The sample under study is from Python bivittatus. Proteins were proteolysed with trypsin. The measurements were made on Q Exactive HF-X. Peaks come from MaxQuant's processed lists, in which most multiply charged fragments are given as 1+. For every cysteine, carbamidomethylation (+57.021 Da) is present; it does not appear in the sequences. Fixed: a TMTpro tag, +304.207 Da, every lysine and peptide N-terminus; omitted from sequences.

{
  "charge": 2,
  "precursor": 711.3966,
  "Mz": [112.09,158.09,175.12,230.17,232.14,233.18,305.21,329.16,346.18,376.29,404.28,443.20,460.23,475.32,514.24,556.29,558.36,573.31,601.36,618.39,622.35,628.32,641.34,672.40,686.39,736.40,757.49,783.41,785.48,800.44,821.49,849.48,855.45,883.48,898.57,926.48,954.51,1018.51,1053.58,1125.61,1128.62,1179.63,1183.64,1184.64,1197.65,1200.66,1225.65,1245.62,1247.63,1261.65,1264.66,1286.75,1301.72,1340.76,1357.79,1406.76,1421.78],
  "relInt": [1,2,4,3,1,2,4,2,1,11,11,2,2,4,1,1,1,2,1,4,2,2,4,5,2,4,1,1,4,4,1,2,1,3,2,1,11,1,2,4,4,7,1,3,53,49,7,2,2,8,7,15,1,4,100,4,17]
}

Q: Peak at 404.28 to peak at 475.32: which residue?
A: The gap is 71.04, which matches alanine (A), residue mass 71.04.

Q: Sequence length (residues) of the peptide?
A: 10 amino acid residues.

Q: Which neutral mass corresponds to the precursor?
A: It comes to 1420.779 Da, via (m/z − 1.00728) × 2.

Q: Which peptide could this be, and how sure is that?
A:
- VAM[+15.9949]NILNNGR: almost certain

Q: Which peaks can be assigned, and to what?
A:
ion	m/z
imm. R-NH3	112.09
y1-NH3	158.09
y1	175.12
y2	232.14
whole tag	305.21
y3-NH3	329.16
y3	346.18
a1	376.29
b1	404.28
y4-NH3	443.20
y4	460.23
b2	475.32
y5-NH3	556.29
b3-CH4SO	558.36
y5	573.31
b3	622.35
b4-CH4SO	672.40
y6	686.39
b4	736.40
y7-NH3	783.41
b5-CH4SO	785.48
y7	800.44
a5	821.49
b5	849.48
y8-CH4SO	883.48
b6-CH4SO	898.57
y9-CH4SO	954.51
y9	1018.51
p	1421.78

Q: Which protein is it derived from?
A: Very long-chain specific acyl-CoA dehydrogenase, mitochondrial (ACADVL, A0A9F2RBI8), residues 345 to 354.

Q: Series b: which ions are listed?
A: b1, b2, b3, b4 and b5.

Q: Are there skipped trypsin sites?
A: There are none.